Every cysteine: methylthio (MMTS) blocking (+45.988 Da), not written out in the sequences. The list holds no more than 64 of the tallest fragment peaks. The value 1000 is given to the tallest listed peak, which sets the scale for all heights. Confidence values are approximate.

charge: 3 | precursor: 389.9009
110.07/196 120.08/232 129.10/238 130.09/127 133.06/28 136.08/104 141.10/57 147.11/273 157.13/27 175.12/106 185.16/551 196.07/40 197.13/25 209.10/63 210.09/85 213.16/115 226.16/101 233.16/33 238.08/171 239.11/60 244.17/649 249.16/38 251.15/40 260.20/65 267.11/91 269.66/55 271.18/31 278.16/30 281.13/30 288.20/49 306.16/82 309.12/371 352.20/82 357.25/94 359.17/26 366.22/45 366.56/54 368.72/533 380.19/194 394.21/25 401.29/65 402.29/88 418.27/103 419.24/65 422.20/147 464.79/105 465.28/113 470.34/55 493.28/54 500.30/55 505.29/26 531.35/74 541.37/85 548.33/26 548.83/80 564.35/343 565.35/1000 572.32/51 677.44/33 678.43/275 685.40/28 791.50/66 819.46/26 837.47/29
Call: APAHIFLSALK [confident, 99%]
Calculated mass: 1166.6812 Da
Precursor mass error: -0.3 ppm
Bond coverage: 10 of 10
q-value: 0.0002
Protein's organism: Rattus norvegicus
Precursor neutral mass: 1166.681 Da
Residues whose order the peaks leave open: none
Ions assigned:
110.07/196(imm H) 120.08/232(imm F) 129.10/238(y_1-H2O) 130.09/127(y_1-NH3) 133.06/28(unknown) 136.08/104(unknown) 141.10/57(a_2) 147.11/273(y_1) 157.13/27(unknown) 175.12/106(unknown) 185.16/551(unknown) 196.07/40(unknown) 197.13/25(unknown) 209.10/63(unknown) 210.09/85(unknown) 213.16/115(unknown) 226.16/101(unknown) 233.16/33(unknown) 238.08/171(unknown) 239.11/60(unknown) 244.17/649(unknown) 249.16/38(unknown) 251.15/40(unknown) 260.20/65(y_2) 267.11/91(unknown) 269.66/55(unknown) 271.18/31(unknown) 278.16/30(unknown) 281.13/30(unknown) 288.20/49(unknown) 306.16/82(int. PAH) 309.12/371(unknown) 352.20/82(unknown) 357.25/94(unknown) 359.17/26(unknown) 366.22/45(y_10^3) 366.56/54(y_10^3 iso1) 368.72/533(unknown) 380.19/194(unknown) 394.21/25(unknown) 401.29/65(unknown) 402.29/88(unknown) 418.27/103(y_4) 419.24/65(b_8^2) 422.20/147(unknown) 464.79/105(y_8^2) 465.28/113(y_8^2 iso1) 470.34/55(unknown) 493.28/54(unknown) 500.30/55(y_9^2) 505.29/26(unknown) 531.35/74(y_5) 541.37/85(unknown) 548.33/26(unknown) 548.83/80(y_10^2) 564.35/343(unknown) 565.35/1000(unknown) 572.32/51(unknown) 677.44/33(unknown) 678.43/275(y_6) 685.40/28(unknown) 791.50/66(y_7) 819.46/26(b_8-H2O) 837.47/29(b_8)

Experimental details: Organism of origin: Rattus norvegicus. Sample details: strain: BXH6 recombinant inbred; material: liver; genotype: Tuft1 nonsense mutant. Cleavage enzyme: trypsin. Fragmentation was carried out by HCD, with Orbitrap Exploris 480 as the instrument.